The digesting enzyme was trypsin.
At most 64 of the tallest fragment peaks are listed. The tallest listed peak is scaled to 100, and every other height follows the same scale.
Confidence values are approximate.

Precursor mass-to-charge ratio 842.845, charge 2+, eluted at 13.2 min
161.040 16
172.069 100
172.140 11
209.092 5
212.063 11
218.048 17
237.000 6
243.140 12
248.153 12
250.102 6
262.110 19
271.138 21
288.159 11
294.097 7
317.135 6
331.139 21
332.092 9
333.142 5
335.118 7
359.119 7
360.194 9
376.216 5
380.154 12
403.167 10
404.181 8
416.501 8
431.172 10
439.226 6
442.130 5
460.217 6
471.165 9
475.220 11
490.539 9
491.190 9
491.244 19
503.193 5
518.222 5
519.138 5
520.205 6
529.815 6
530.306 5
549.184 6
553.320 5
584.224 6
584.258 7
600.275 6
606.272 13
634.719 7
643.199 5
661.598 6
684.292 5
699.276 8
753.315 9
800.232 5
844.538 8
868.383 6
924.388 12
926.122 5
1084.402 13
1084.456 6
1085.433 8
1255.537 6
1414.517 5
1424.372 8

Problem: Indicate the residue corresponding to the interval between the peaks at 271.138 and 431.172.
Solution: gap=160.034; residue=cysteine (C) with carbamidomethylation; residue mass=160.031

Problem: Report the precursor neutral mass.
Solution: 1683.675 Da = 2 × (m/z − 1.00728).

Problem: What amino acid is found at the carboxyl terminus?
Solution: K (lysine).

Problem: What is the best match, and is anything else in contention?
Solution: GNVC(cam)GLC(cam)GNFDDQTK (confident)

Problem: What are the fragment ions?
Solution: y2 = 248.153, y3 = 376.216, y4 = 491.244, y5 = 606.272, y6 = 753.315, y8 = 924.388, y9 = 1084.456, y12 = 1414.517, b2 = 172.069, b3 = 271.138, b4 = 431.172, y12-NH3++ = 699.276, b5-NH3 = 471.165, b6-NH3 = 584.258, a3 = 243.140, a4 = 403.167, internal C(cam)GL = 331.139, internal DDQ = 359.119

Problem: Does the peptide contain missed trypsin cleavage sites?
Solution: Missed cleavages: none.

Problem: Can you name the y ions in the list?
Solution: y2, y3, y4, y5, y6, y8, y9 and y12.

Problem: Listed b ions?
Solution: b2, b3 and b4.